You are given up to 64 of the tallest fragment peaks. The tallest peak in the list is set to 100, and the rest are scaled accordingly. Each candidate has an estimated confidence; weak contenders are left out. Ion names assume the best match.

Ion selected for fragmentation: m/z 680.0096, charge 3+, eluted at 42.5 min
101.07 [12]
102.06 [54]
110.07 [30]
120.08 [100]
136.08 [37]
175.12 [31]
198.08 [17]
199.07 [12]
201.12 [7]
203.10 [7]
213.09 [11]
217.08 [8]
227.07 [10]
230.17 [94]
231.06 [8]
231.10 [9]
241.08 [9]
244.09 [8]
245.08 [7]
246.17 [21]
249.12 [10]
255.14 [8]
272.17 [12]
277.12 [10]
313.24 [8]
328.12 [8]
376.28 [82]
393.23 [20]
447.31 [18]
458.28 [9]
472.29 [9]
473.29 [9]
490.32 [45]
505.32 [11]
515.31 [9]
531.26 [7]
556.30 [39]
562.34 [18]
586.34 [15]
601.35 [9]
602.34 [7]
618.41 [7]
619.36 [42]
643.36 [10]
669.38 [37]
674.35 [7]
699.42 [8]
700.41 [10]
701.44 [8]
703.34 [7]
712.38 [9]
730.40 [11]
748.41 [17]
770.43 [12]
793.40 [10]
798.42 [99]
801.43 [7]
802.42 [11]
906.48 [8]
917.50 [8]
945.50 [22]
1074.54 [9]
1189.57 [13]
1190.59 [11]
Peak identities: y1 (376.28); y2 (490.32); y3 (619.36); y4 (748.41); b1 (393.23); b2 (556.30); b3 (669.38); b4 (798.42); b5 (945.50); b6 (1074.54); b7 (1189.57); y3-H2O (601.35); y3-NH3 (602.34); y4-H2O (730.40); a4 (770.43); a5 (917.50); int(DT-H2O) (199.07); int(DT) (217.08); int(ED-H2O) (227.07); int(EN) (244.09); int(ED) (245.08); int(EF-CO) (249.12); int(EF) (277.12); Imm-E (102.06); Imm-F (120.08); Imm-Y (136.08); intact tag (230.17)
Best hit: (+229.16)-YYLEFEDTEENK(+229.16)
Conf.: 0.99
Other contenders: n/a
PTMs: a TMT 6/10/11-plex tag on the N-terminus and a TMT 6/10/11-plex tag on K12 | Formula: C87[13C]8H138N16[15N]2O31 | Calculated mass: 2036.9984 Da | Precursor mass error: +4.2 ppm | Share of listed intensity explained: 66% | Organism: Homo sapiens

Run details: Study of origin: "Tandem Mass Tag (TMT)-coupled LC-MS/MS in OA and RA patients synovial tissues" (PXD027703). The sample was obtained from Homo sapiens. Recorded for this sample: run type: fraction series; material: synovial tissue; mixed groups: rheumatoid arthritis pools and osteoarthritis pools; extract: high pH reversed-phase peptide fraction. Cleavage enzyme: trypsin. Peptides were fragmented with HCD and the spectra were recorded on Q Exactive.